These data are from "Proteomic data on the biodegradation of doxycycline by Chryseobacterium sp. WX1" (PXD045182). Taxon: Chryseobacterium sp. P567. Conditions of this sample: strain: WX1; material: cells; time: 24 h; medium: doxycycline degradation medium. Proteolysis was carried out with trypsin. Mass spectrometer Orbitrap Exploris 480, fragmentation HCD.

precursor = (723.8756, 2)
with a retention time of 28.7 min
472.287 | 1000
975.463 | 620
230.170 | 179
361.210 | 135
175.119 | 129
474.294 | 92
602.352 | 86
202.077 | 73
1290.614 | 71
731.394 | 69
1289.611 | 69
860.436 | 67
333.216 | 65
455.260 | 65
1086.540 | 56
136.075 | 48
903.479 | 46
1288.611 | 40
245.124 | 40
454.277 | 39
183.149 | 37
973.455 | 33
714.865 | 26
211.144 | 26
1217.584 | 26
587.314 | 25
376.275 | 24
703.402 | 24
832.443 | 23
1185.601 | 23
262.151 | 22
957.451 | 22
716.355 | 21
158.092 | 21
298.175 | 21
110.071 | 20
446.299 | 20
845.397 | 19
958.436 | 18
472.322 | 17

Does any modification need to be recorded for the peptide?
Yes - a TMT 6/10/11-plex tag on the N-terminus.

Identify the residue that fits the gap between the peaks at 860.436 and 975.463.
Difference 115.027, in line with aspartate (D) (residue mass 115.027).

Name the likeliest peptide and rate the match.
(tmt)-MLQEEDPLSR [99%]

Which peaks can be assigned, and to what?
[(158.09, "y1-17"), (175.12, "y1"), (183.15, "int(PL-28)"), (211.14, "int(PL)"), (230.17, "tag ion"), (245.12, "y2-17"), (262.15, "y2"), (298.18, "int(PLS)"), (333.22, "a1"), (361.21, "b1"), (446.30, "a2"), (454.28, "y4-18"), (455.26, "y4-17"), (472.29, "y4"), (474.29, "b2"), (587.31, "y5"), (602.35, "b3"), (703.40, "a4"), (714.87, "prec-18^2+"), (716.36, "y6"), (731.39, "b4"), (832.44, "a5"), (845.40, "y7"), (860.44, "b5"), (957.45, "b6-18"), (958.44, "b6-17"), (973.46, "y8"), (975.46, "b6"), (1086.54, "y9"), (1185.60, "b8")]

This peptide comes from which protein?
Phosphoenolpyruvate carboxylase (EU348_09505, A0A411DM15, Chryseobacterium indologenes), residues 782 to 791 (shared; other genes: 4).